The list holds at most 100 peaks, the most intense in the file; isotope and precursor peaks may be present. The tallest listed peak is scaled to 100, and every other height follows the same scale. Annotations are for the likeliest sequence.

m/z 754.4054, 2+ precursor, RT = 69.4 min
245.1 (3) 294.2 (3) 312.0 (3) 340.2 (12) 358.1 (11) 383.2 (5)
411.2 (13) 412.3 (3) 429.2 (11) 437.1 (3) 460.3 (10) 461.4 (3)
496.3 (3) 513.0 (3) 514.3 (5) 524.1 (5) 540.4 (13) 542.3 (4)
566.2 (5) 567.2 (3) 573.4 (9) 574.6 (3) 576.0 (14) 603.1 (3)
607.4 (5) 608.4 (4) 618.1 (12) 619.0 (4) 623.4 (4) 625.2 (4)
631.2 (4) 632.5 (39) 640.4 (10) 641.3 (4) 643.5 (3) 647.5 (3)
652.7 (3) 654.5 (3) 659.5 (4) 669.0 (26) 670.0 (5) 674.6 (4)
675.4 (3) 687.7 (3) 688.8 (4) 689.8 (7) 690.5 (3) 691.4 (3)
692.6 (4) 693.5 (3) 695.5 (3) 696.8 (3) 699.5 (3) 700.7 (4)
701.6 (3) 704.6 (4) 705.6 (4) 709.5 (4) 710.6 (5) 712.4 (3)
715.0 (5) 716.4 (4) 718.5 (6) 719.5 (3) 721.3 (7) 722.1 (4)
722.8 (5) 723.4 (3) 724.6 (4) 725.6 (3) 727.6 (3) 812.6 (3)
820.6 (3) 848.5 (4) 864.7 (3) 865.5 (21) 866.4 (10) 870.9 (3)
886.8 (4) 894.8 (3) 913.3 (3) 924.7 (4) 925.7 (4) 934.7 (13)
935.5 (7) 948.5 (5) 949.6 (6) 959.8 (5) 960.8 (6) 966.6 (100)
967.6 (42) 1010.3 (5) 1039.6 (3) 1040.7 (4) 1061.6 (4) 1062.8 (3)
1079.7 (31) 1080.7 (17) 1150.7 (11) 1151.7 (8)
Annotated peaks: {"460.3": "y4", "573.4": "y5 +L", "865.5": "y7 +EY", "966.6": "y8 +T", "1079.7": "y9 +I", "540.4": "y9^2", "1150.7": "y10 +A", "576.0": "y10^2", "632.5": "y11^2 +L", "245.1": "b2 +ED", "358.1": "b3 +L", "429.2": "b4 +A", "542.3": "b5 +I", "848.5": "y7-NH3", "948.5": "y8-H2O", "1061.6": "y9-H2O", "340.2": "b3-H2O", "411.2": "b4-H2O", "514.3": "a5", "412.3": "b4-H2O iso1", "461.4": "y4 iso1", "574.6": "y5 iso1", "866.4": "y7 iso1", "967.6": "y8 iso1", "1062.8": "y9-H2O iso1", "1080.7": "y9 iso1", "1151.7": "y10 iso1"}
Putative IDs: {"EDLAITEYLGQKK": "near certain, 99%"}
Cleavages seen: 7 of 12; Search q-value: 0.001; Source protein: Probable cytosol aminopeptidase (pepA, Q600J3); Residues: 37-49; Taxon: Mesomycoplasma hyopneumoniae; Measured neutral mass: 1506.796 Da; Residues whose order the peaks leave open: E1-D2, E7-Y8, G10-K13

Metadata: Species listed for the study: Mesomycoplasma hyopneumoniae 232 and Mycoplasma feriruminatoris. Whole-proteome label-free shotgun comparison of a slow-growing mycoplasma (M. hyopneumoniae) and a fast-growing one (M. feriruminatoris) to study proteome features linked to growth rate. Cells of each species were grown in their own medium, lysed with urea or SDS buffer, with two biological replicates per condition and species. Proteolytic enzyme: trypsin. Instrument used: LTQ Orbitrap Velos. Fragmentation used: CID. Fragment tolerance: 0.5 m/z.